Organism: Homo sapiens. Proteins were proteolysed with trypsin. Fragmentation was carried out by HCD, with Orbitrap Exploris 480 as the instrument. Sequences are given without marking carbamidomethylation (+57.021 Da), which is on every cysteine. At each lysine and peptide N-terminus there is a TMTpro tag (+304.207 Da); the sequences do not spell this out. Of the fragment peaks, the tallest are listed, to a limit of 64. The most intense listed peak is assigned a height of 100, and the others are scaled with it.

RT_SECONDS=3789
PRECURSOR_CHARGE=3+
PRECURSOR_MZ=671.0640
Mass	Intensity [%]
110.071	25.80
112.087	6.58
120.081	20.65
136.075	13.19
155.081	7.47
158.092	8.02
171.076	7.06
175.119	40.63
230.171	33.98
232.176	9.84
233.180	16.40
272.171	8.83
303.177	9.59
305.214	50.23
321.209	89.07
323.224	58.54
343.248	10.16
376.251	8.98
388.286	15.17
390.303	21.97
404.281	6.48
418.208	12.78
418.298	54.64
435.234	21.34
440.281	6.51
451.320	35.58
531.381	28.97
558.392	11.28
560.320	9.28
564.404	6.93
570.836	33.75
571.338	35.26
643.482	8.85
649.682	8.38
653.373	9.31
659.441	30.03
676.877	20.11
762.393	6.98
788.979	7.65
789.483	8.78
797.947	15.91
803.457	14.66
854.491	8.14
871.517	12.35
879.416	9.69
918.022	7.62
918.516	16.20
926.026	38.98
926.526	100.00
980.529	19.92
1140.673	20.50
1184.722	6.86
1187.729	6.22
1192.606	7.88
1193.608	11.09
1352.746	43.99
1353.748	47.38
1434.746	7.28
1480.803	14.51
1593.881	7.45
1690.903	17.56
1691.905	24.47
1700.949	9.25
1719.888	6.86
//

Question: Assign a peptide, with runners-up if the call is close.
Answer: LIQPDSSVKPYR (almost certain)

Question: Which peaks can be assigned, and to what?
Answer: 112.09 [imm R-NH3]; 136.08 [imm Y]; 158.09 [y1-NH3+]; 175.12 [y1+]; 305.21 [intact tag]; 390.30 [a1+]; 418.21 [y3-NH3+]; 418.30 [b1+]; 435.23 [y3+]; 531.38 [b2+]; 570.84 [y7++]; 571.34 [y7++ 13C]; 659.44 [b3+]; 676.88 [y9++]; 788.98 [b9++]; 789.48 [b9++ 13C]; 854.49 [b5-NH3+]; 871.52 [b5+]; 918.52 [internal PDSSVK]; 1140.67 [y7+]; 1352.75 [y9+]; 1353.75 [y9+ 13C]; 1480.80 [y10+]; 1593.88 [y11+]

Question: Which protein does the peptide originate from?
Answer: Fibrinogen beta chain (FGB, P02675), residues 256 to 267.

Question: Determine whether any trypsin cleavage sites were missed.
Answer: None.

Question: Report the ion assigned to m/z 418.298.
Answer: m/z 418.298: b1+, the first residue (L), charge 1+.